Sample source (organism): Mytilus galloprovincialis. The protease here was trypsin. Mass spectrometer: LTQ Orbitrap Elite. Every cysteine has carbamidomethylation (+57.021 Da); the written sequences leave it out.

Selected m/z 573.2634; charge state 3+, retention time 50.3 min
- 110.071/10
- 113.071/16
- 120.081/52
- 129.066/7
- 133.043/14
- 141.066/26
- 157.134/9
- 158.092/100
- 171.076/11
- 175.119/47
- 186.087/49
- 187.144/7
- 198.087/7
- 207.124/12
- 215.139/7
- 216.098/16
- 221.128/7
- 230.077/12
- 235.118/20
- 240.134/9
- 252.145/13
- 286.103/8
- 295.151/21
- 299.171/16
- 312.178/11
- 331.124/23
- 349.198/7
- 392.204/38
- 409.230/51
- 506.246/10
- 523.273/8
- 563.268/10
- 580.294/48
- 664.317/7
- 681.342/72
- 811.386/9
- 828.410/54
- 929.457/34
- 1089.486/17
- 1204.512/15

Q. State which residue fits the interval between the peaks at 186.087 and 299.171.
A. The step is 113.084; leucine or isoleucine (L/I) has residue mass 113.084 and matches it.

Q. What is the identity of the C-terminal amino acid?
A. Arginine [R].

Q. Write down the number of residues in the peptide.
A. A total of 15 residues.

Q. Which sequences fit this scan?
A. NAITNDCTFTGNPHR (prob. 99%)

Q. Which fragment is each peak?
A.
* 158.092 = a2
* 681.342 = y6
* 828.410 = y7
* 120.081 = imm(F)
* 409.230 = y3
* 186.087 = b2
* 580.294 = y5
* 175.119 = y1
* 392.204 = y3-NH3
* 929.457 = y8
* 331.124 = TND internal
* 295.151 = y2-NH3
* 235.118 = PH internal
* 1089.486 = y9
* 216.098 = TN internal
* 299.171 = b3
* 1204.512 = y10
* 133.043 = imm(C(cam))
* 230.077 = ND internal
* 207.124 = PH-CO internal
* 312.178 = y2
* 563.268 = y5-NH3
* 506.246 = y4-NH3
* 110.071 = imm(H)
* 811.386 = y7-NH3
* 523.273 = y4
* 215.139 = IT internal
* 187.144 = IT-CO internal
* 664.317 = y6-NH3
* 198.087 = TN-H2O internal

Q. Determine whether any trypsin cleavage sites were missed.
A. There are none.